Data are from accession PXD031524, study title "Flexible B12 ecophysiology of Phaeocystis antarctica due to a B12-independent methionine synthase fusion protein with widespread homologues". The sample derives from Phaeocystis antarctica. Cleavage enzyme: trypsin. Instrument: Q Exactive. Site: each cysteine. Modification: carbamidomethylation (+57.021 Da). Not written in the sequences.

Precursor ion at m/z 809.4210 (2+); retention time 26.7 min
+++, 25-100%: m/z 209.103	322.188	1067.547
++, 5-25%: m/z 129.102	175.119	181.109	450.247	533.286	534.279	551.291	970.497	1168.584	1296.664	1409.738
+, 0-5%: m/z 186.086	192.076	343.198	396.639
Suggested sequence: AHLQTPPPASTEGVGR, 90%
Mods: none
Elemental formula: C69H112N22O23
Theoretical neutral mass: 1616.8271 Da
Precursor error: +0.2 ppm
Cleavages seen: 6 of 15
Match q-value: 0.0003
From protein: Uncharacterized protein (PANT1444_LOCUS3997, A0A7S0E6N5)
Observed mass: 1616.827 Da
Ion assignments:
- y1, 175.12
- y10, 970.50
- y11, 1067.55
- y11²⁺, 534.28
- y12, 1168.58
- y13, 1296.66
- y14, 1409.74
- b2, 209.10
- b3, 322.19
- b4, 450.25
- b5, 551.29
- b5-H2O, 533.29
- a2, 181.11
- int. LQT, 343.20